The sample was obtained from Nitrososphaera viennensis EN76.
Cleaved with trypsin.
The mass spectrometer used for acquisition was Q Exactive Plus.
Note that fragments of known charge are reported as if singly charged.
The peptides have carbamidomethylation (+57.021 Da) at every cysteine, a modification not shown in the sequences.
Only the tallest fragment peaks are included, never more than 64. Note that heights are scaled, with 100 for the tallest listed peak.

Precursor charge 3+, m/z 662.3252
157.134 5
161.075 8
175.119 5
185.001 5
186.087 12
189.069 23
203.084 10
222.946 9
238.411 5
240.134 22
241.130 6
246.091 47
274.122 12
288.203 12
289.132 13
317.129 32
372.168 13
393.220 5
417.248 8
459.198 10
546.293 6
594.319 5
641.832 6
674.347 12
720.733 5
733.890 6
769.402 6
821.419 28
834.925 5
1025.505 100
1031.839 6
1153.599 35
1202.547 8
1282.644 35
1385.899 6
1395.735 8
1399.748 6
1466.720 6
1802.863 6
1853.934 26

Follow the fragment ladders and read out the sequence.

The 3+ precursor at m/z 662.3252 corresponds to a neutral mass of 1983.954 Da.

y series, C-terminal residue first, counted from water plus a proton (19.018):
y1 175.119: +156.101 = R
y2 288.203: +113.084 = L/I
y3 417.248: +129.045 = E
y4 546.293: +129.045 = E
y5 674.347: +128.054 = Q
y6 821.419: +147.072 = F
y8 1025.505: +204.086 = a gap (could be F + G, in either order)
y9 1153.599: +128.094 = K
y10 1282.644: +129.045 = E
y11 1395.735: +113.091 = L/I
y(n) 1853.934: +458.199 = an unassigned stretch
From the final y ion to the full peptide (MH+): 131.03 = M

With a proton (1.007) as the starting point, the b ladder from the N-terminus reads:
b2 189.069: +188.062 = a gap (could be G + M, or S + T, in either order)
b3 246.091: +57.022 = G
b4 317.129: +71.038 = A

From b 189.069, y 1853.934 and the neutral mass: 57.03 = G
From b 317.129, y 1395.735 and the neutral mass: 273.10 = a gap (could be C(+57.02) + L/I, or S + W, in either order)

From these steps alone: MGGA<273.10>LEK<204.086>FQEELR. Leu and Ile weigh the same, so both are written L.

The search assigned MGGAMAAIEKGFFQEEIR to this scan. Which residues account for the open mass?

- MAA: calculated 273.115, observed 273.10
- GF: calculated 204.090, observed 204.086
Its calculated mass is 1983.955 Da, and the precursor gives 1983.954.

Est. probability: 0.99
Identified fragments: 161.075 [a2] | 175.119 [y1] | 186.087 [GGA internal] | 189.069 [b2] | 203.084 [AM internal] | 246.091 [b3] | 274.122 [AMA internal] | 288.203 [y2] | 289.132 [a4] | 317.129 [b4] | 417.248 [y3] | 546.293 [y4] | 641.832 [y10(2+)] | 674.347 [y5] | 733.890 [y12(2+)] | 769.402 [y13(2+)] | 821.419 [y6] | 834.925 [y14(2+)] | 1025.505 [y8] | 1153.599 [y9] | 1282.644 [y10] | 1395.735 [y11] | 1853.934 [y17]